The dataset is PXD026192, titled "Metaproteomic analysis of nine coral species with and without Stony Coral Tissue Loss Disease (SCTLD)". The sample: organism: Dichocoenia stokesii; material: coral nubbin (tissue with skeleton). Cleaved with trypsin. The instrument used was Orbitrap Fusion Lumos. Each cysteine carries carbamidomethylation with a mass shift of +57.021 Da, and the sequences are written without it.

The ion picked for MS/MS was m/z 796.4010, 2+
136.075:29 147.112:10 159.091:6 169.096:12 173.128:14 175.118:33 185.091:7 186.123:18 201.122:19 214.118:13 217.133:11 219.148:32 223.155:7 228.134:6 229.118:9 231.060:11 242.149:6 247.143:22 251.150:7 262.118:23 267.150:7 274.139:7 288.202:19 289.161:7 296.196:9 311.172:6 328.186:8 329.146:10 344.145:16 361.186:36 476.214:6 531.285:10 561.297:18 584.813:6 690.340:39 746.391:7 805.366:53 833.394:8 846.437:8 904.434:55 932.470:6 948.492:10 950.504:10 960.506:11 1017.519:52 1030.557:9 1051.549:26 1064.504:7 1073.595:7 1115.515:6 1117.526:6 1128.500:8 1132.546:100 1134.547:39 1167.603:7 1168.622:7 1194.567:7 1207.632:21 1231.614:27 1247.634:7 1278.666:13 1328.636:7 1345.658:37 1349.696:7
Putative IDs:
1. VFNVDLVDESGEIR, 99%
Calculated monoisotopic mass: 1590.7890 Da | Precursor error: -0.9 ppm | Explained intensity: 62% | Backbone bonds with an ion: 10 of 13 | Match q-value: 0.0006 | Measured neutral mass: 1590.787 Da | Residues whose order the peaks leave open: V1-F2, S10-E12
Fragment annotation: 175.118 y1, 288.202 y2, 561.297 y5, 690.340 y6, 805.366 y7, 904.434 y8, 1017.519 y9, 1132.546 y10, 1231.614 y11, 1345.658 y12, 247.143 b2, 361.186 b3, 1115.515 y10-NH3, 1328.636 y12-NH3, 219.148 a2, 186.123 internal-NV-CO, 201.122 internal-DL-CO, 214.118 internal-NV, 229.118 internal-DL, 262.118 internal-FN, 328.186 internal-VDL, 329.146 internal-NVD, 344.145 internal-VDE, 476.214 internal-FNVD